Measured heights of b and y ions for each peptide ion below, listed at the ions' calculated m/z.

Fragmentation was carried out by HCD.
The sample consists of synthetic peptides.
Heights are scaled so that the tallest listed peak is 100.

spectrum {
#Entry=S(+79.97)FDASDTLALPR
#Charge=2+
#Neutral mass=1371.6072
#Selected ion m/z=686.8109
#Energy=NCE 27
n;m/z;Relative;label
1;175.12;15.00;y_1
2;272.17;74.02;y_2
3;315.07;15.00;b_2
4;385.26;50.98;y_3
5;430.10;22.00;b_3
6;456.29;46.00;y_4
7;501.14;6.00;b_4
8;569.38;20.00;y_5
9;670.42;32.01;y_6
10;785.45;48.00;y_7
11;872.48;100.00;y_8
12;943.52;99.02;y_9
13;1058.55;42.99;y_10
}

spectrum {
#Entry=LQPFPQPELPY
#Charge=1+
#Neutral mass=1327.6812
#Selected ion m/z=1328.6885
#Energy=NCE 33
n;m/z;Relative;label
1;242.15;58.69;b_2
2;279.13;100.00;y_2
3;339.20;28.27;b_3
4;392.22;34.79;y_3
5;486.27;13.05;b_4
6;583.32;10.87;b_5
7;618.31;95.65;y_5
8;711.38;10.87;b_6
9;746.37;4.35;y_6
10;843.42;43.48;y_7
11;937.48;4.35;b_8
12;990.49;6.52;y_8
13;1050.56;8.70;b_9
14;1087.55;21.74;y_9
}

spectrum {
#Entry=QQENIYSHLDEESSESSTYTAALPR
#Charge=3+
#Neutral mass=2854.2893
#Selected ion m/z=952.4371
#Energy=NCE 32
n;m/z;Relative;label
1;175.12;21.00;y_1
2;257.12;14.00;b_2
3;272.17;62.01;y_2
4;385.26;35.01;y_3
5;386.17;7.00;b_3
6;456.29;40.99;y_4
7;527.33;49.00;y_5
8;613.29;5.00;b_5
9;628.38;89.99;y_6
10;743.83;7.00;b_12²⁺
11;791.44;85.99;y_7
12;892.49;68.99;y_8
13;895.38;6.00;b_15²⁺
14;979.52;77.00;y_9
15;982.41;8.00;b_17²⁺
16;996.96;15.00;y_18²⁺
17;1066.55;100.00;y_10
18;1122.01;11.00;y_20²⁺
19;1178.55;6.00;y_21²⁺
20;1195.60;37.99;y_11
21;1235.57;9.00;y_22²⁺
22;1282.63;47.00;y_12
23;1300.09;9.00;y_23²⁺
24;1369.66;33.01;y_13
25;1486.64;4.00;b_12
26;1498.70;15.00;y_14
27;1627.74;8.00;y_15
28;1742.77;14.00;y_16
29;1855.86;9.00;y_17
}

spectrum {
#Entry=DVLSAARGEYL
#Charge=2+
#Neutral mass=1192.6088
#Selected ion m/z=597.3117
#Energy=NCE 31
n;m/z;Relative;label
1;132.10;28.00;y_1
2;215.10;72.02;b_2
3;295.17;18.01;y_2
4;328.19;13.00;b_3
5;415.22;5.00;b_4
6;486.26;1.00;b_5
7;490.26;4.00;y_9²⁺
8;637.33;6.00;y_5
9;708.37;22.00;y_6
10;713.39;5.00;b_7
11;770.42;2.00;b_8
12;779.40;36.01;y_7
13;866.44;100.00;y_8
14;899.46;26.00;b_9
15;979.52;48.00;y_9
16;1062.52;11.00;b_10
}

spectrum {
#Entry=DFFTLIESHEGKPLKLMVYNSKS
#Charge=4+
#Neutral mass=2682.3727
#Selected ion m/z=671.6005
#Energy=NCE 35
n;m/z;Relative;label
1;106.05;5.00;y_1
2;234.14;21.00;y_2
3;263.10;100.00;b_2
4;321.18;11.00;y_3
5;410.17;14.00;b_3
6;435.22;10.00;y_4
7;511.22;8.00;b_4
8;535.29;5.00;y_9²⁺
9;577.65;2.00;y_15³⁺
10;598.28;13.00;y_5
11;606.66;5.00;y_16³⁺
12;624.30;1.00;b_5
13;640.36;10.00;y_11²⁺
14;649.67;8.00;y_17³⁺
15;687.37;28.00;y_18³⁺
16;697.35;10.00;y_6
17;725.06;22.00;y_19³⁺
18;732.92;5.00;y_13²⁺
19;750.39;2.00;b_19³⁺
20;758.74;31.01;y_20³⁺
21;797.44;7.00;y_14²⁺
22;807.77;23.00;y_21³⁺
23;828.39;12.00;y_7
24;865.97;6.00;y_15²⁺
25;909.48;11.00;y_16²⁺
26;941.48;9.00;y_8
27;974.00;14.00;y_17²⁺
28;1030.55;12.00;y_18²⁺
29;1069.57;3.00;y_9
30;1087.09;8.00;y_19²⁺
31;1137.61;2.00;y_20²⁺
}

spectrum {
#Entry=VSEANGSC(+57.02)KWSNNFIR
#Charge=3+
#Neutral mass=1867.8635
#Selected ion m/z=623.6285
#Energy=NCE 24
n;m/z;Relative;label
1;175.12;7.00;y_1
2;187.11;20.00;b_2
3;316.15;5.00;b_3
4;387.19;5.00;b_4
5;501.23;4.00;b_5
6;532.79;3.00;y_8²⁺
7;549.31;3.00;y_4
8;560.25;2.00;b_10²⁺
9;603.76;3.00;b_11²⁺
10;612.80;7.00;y_9²⁺
11;656.32;6.00;y_10²⁺
12;663.36;8.00;y_5
13;684.83;25.00;y_11²⁺
14;741.85;46.00;y_12²⁺
15;750.39;11.00;y_6
16;777.37;50.98;y_13²⁺
17;841.89;74.02;y_14²⁺
18;885.40;100.00;y_15²⁺
19;936.47;6.00;y_7
}

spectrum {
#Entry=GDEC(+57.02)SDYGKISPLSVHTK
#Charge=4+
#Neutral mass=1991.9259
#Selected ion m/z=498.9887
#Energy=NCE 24
n;m/z;Relative;label
1;147.11;3.00;y_1
2;173.06;52.98;b_2
3;193.11;2.00;y_3²⁺
4;242.65;2.00;y_4²⁺
5;248.16;5.00;y_2
6;286.16;6.00;y_5²⁺
7;302.10;12.00;b_3
8;370.56;1.00;y_10³⁺
9;385.22;8.00;y_3
10;389.57;4.00;y_11³⁺
11;391.23;36.01;y_7²⁺
12;434.75;13.00;y_8²⁺
13;443.92;17.00;y_12³⁺
14;462.13;4.00;b_4
15;482.26;10.00;y_13³⁺
16;484.29;9.00;y_4
17;491.29;3.00;y_9²⁺
18;511.28;68.02;y_14³⁺
19;563.23;2.00;b_10²⁺
20;564.62;100.00;y_15³⁺
21;571.32;52.98;y_5
22;583.85;17.00;y_11²⁺
23;606.75;12.00;b_11²⁺
24;607.63;40.99;y_16³⁺
25;616.28;1.00;b_17³⁺
26;664.19;3.00;b_6
27;665.38;20.00;y_12²⁺
28;684.40;8.00;y_6
29;722.89;13.00;y_13²⁺
30;766.41;21.00;y_14²⁺
31;781.46;24.00;y_7
32;868.49;7.00;y_8
33;981.57;2.00;y_9
34;1846.83;1.00;b_17
}

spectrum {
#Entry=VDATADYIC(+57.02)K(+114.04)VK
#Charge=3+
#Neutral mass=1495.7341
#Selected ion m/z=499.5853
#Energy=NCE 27
n;m/z;Relative;label
1;147.11;11.00;y_1
2;215.10;20.00;b_2
3;246.18;8.00;y_2
4;286.14;5.00;b_3
5;324.68;6.00;y_4²⁺
6;381.22;7.00;y_5²⁺
7;387.19;3.00;b_4
8;458.22;2.00;b_5
9;462.75;4.00;y_6²⁺
10;488.32;17.00;y_3
11;520.27;4.00;y_7²⁺
12;555.78;6.00;y_8²⁺
13;573.25;17.00;b_6
14;606.31;6.00;y_9²⁺
15;641.83;11.00;y_10²⁺
16;648.35;100.00;y_4
17;699.34;10.00;y_11²⁺
18;736.31;15.00;b_7
19;761.43;26.00;y_5
20;849.40;1.00;b_8
21;924.50;13.00;y_6
22;1039.52;18.01;y_7
23;1110.56;11.00;y_8
24;1211.61;3.00;y_9
25;1251.57;1.00;b_10
}